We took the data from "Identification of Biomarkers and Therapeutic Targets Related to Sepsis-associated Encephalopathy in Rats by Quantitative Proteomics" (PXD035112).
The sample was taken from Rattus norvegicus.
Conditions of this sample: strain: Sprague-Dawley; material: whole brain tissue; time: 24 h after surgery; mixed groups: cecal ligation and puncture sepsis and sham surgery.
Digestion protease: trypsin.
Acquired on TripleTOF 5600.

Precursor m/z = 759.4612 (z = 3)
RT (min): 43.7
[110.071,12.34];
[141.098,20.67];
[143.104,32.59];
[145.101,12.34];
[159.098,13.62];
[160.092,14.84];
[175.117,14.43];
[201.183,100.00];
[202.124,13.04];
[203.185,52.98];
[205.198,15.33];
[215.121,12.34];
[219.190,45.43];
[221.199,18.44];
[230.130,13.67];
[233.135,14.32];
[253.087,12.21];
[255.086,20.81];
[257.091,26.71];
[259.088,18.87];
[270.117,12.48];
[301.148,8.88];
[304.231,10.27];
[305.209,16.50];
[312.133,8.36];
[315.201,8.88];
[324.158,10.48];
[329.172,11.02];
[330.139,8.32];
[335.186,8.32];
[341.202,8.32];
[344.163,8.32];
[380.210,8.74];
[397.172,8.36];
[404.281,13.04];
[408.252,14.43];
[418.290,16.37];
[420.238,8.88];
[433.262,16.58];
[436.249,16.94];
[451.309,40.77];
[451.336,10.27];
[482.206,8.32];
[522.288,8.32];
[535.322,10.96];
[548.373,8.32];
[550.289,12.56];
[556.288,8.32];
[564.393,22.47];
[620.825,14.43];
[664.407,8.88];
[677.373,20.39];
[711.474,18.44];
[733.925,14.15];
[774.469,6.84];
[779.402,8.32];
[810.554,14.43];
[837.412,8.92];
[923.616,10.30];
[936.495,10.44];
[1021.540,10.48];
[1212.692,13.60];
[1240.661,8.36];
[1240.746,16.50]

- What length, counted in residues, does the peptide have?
  11 amino acid residues.

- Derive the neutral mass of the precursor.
  In daltons, 2275.362, from (m/z − 1.00728) × 3.

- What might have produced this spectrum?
  [iTRAQ8plex]-MNK[iTRAQ8plex]EEILVFIK[iTRAQ8plex] (prob. 0.99)

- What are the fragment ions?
  intact tag 305.209, a1 408.252, b1 436.249, y1 451.309, a2 522.288, b2 550.289, y2 564.393, b6^2 677.373, y3 711.474, b7^2 733.925, b8-H2O^2 774.469, y4 810.554, y5 923.616, b5 1240.661

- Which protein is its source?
  Geranylgeranyl transferase type-2 subunit beta (Rabggtb, Q08603), residues 66 to 76.

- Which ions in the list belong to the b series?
  b1, b2, b5, b6 and b7.

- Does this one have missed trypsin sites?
  missed=1; after K3.